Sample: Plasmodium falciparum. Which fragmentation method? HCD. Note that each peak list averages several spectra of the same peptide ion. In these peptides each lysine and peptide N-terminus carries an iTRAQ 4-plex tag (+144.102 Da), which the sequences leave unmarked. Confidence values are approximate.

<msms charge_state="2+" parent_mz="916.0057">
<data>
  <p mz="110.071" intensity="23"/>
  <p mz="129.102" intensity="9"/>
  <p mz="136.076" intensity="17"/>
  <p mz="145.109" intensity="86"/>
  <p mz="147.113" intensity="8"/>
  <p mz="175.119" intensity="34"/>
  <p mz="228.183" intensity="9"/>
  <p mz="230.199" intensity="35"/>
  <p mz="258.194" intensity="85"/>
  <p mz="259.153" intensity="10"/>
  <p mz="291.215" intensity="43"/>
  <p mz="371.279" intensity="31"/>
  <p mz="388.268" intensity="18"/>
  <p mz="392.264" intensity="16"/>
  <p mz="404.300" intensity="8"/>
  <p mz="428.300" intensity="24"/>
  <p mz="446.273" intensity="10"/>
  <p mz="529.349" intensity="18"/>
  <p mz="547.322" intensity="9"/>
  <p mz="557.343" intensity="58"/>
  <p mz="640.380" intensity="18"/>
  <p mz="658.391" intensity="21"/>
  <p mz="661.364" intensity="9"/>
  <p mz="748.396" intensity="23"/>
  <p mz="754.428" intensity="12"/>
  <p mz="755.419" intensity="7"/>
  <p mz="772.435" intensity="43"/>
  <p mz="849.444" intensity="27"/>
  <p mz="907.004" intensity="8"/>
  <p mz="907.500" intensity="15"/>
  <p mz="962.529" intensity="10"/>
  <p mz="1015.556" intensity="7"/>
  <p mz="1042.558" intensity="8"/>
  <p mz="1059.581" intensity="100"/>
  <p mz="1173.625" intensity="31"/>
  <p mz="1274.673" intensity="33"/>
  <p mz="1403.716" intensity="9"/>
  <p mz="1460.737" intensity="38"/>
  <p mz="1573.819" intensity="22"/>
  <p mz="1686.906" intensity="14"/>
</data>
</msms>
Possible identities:
#1 LIGETNPLTSNTGTIR, probability 0.99
Theoretical neutral mass: 1829.9969 Da | Intensity explained: 82% | Cleavages seen: 13 of 15 | Order taken from the database: G13-I15
Peak annotations: y10 1059.581 | tag ion 145.109 | b1 258.194 | b4 557.343 | b6 772.435 | y14 1460.737 | a1 230.199 | y1 175.119 | y12 1274.673 | y11 1173.625 | b2 371.279 | y8 849.444 | b3 428.300 | y7 748.396 | y15 1573.819 | b5 658.391 | a4 529.349 | b5-H2O 640.380 | precursor-NH3++ 907.500 | b6-H2O 754.428 | y9 962.529 | y4 446.273 | y6 661.364 | y13 1403.716 | y5 547.322 | y10-NH3 1042.558 | precursor-H2O++ 907.004 | b6-H2O isotope 755.419